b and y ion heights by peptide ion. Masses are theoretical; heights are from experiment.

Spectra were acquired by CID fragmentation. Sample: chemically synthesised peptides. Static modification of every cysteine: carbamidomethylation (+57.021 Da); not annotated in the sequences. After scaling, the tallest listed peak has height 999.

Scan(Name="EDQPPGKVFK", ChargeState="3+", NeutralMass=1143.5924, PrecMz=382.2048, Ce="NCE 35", data={147.113: (9, "y1"), 197.128: (5, "y3++"), 245.077: (4, "b2"), 261.176: (4, "y4++"), 289.687: (11, "y5++"), 294.181: (11, "y2"), 338.213: (80, "y6++"), 373.135: (49, "b3"), 376.682: (23, "b7++"), 386.739: (999, "y7++"), 393.250: (4, "y3"), 426.217: (3, "b8++"), 450.769: (27, "y8++"), 470.188: (1, "b4"), 499.751: (10, "b9++"), 521.345: (6, "y4"), 567.241: (1, "b5"), 578.366: (6, "y5"), 624.262: (1, "b6"), 675.419: (31, "y6")})

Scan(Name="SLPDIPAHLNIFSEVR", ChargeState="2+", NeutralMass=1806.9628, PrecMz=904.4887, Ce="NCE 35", data={274.187: (25, "y2"), 298.176: (77, "b3"), 403.230: (19, "y3"), 413.203: (49, "b4"), 416.222: (7, "b8++"), 490.262: (36, "y4"), 526.287: (84, "b5"), 557.804: (88, "y9++"), 586.327: (40, "b11++"), 593.322: (41, "y10++"), 623.340: (22, "b6"), 637.330: (117, "y5"), 641.849: (274, "y11++"), 694.377: (30, "b7"), 698.391: (583, "y12++"), 703.377: (23, "b13++"), 750.414: (46, "y6"), 804.431: (999, "y14++"), 817.433: (57, "b15++"), 831.436: (624, "b8"), 864.457: (197, "y7"), 944.520: (54, "b9"), 977.541: (135, "y8"), 1058.563: (34, "b10"), 1114.600: (117, "y9"), 1171.647: (36, "b11"), 1185.637: (87, "y10"), 1282.690: (954, "y11"), 1318.715: (39, "b12"), 1395.774: (13, "y12"), 1405.747: (5, "b13"), 1510.801: (14, "y13"), 1534.790: (30, "b14"), 1607.854: (17, "y14"), 1633.858: (20, "b15"), 1720.938: (6, "y15")})

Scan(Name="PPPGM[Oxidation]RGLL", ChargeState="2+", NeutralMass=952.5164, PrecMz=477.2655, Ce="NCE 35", data={195.113: (48, "b2"), 245.186: (10, "y2"), 292.166: (4, "b3"), 302.207: (4, "y3"), 303.176: (2, "y5++"), 326.665: (12, "b6++"), 331.686: (4, "y6++"), 349.187: (45, "b4"), 355.176: (20, "b7++"), 380.213: (285, "y7++"), 411.718: (117, "b8++"), 428.739: (999, "y8++"), 496.222: (8, "b5"), 605.344: (5, "y5"), 652.324: (2, "b6"), 662.365: (23, "y6"), 709.345: (16, "b7"), 759.418: (293, "y7"), 822.429: (15, "b8"), 856.471: (49, "y8")})

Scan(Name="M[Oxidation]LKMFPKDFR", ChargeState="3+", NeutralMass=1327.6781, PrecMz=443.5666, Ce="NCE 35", data={175.119: (19, "y1"), 195.114: (1, "b3++"), 219.111: (3, "y3++"), 260.635: (7, "b4++"), 261.127: (28, "b2"), 283.158: (5, "y4++"), 322.187: (999, "y2"), 331.685: (157, "y5++"), 334.169: (3, "b5++"), 382.695: (8, "b6++"), 389.222: (17, "b3"), 405.219: (40, "y6++"), 437.214: (171, "y3"), 446.743: (7, "b7++"), 470.739: (132, "y7++"), 504.256: (986, "b8++"), 520.262: (44, "b4"), 534.787: (240, "y8++"), 565.309: (79, "y4"), 577.790: (7, "b9++"), 591.329: (70, "y9++"), 662.362: (106, "y5"), 667.331: (156, "b5"), 764.383: (9, "b6"), 809.430: (19, "y6"), 892.478: (1, "b7"), 940.471: (14, "y7"), 1007.505: (1, "b8")})

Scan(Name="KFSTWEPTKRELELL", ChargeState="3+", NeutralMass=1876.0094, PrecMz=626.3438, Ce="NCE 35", data={182.105: (1, "b3++"), 245.186: (20, "y2"), 276.171: (11, "b2"), 325.668: (6, "b5++"), 363.203: (6, "b3"), 374.229: (4, "y3"), 390.190: (6, "b6++"), 438.716: (3, "b7++"), 464.250: (19, "b4"), 487.313: (8, "y4"), 489.240: (3, "b8++"), 501.303: (5, "y8++"), 549.830: (134, "y9++"), 650.330: (23, "b5"), 695.859: (16, "b11++"), 707.390: (30, "y11++"), 752.401: (53, "b12++"), 757.914: (35, "y12++"), 772.456: (17, "y6"), 779.372: (79, "b6"), 801.430: (424, "y13++"), 816.923: (186, "b13++"), 873.465: (224, "b14++"), 874.965: (999, "y14++"), 900.551: (6, "y7"), 977.473: (5, "b8"), 1001.599: (5, "y8"), 1098.652: (33, "y9"), 1105.568: (2, "b9"), 1227.694: (4, "y10"), 1261.669: (1, "b10"), 1413.774: (1, "y11"), 1514.821: (1, "y12")})

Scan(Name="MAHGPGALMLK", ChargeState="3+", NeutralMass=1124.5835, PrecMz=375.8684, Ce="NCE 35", data={147.113: (60, "y1"), 170.576: (4, "b3++"), 196.122: (21, "y3++"), 199.086: (5, "b4++"), 203.085: (5, "b2"), 247.613: (9, "b5++"), 252.664: (212, "y4++"), 260.197: (115, "y2"), 276.123: (13, "b6++"), 288.183: (92, "y5++"), 311.642: (73, "b7++"), 340.144: (37, "b3"), 365.220: (81, "y7++"), 368.184: (79, "b8++"), 391.237: (537, "y3"), 393.731: (58, "y8++"), 397.165: (33, "b4"), 433.704: (73, "b9++"), 462.260: (94, "y9++"), 490.246: (40, "b10++"), 494.218: (1, "b5"), 497.779: (999, "y10++"), 504.321: (331, "y4"), 551.240: (65, "b6"), 575.359: (65, "y5"), 622.277: (257, "b7"), 632.380: (111, "y6"), 729.433: (16, "y7"), 735.361: (59, "b8"), 786.454: (62, "y8"), 866.401: (33, "b9")})

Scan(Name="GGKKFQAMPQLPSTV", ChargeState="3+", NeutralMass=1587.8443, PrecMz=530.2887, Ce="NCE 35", data={186.124: (5, "b4++"), 219.134: (39, "y2"), 243.145: (6, "b3"), 306.166: (3, "y3"), 323.687: (1, "b6++"), 359.206: (5, "b7++"), 371.240: (4, "b4"), 403.219: (170, "y4"), 424.726: (55, "b8++"), 473.252: (12, "b9++"), 516.303: (16, "y5"), 518.309: (999, "b5"), 537.282: (17, "b10++"), 593.824: (406, "b11++"), 642.350: (26, "b12++"), 644.361: (5, "y6"), 646.367: (5, "b6"), 685.866: (108, "b13++"), 717.404: (19, "b7"), 736.390: (280, "b14++"), 741.414: (12, "y7"), 766.419: (1, "y14++"), 848.445: (9, "b8"), 872.455: (2, "y8"), 943.492: (15, "y9"), 945.497: (3, "b9")})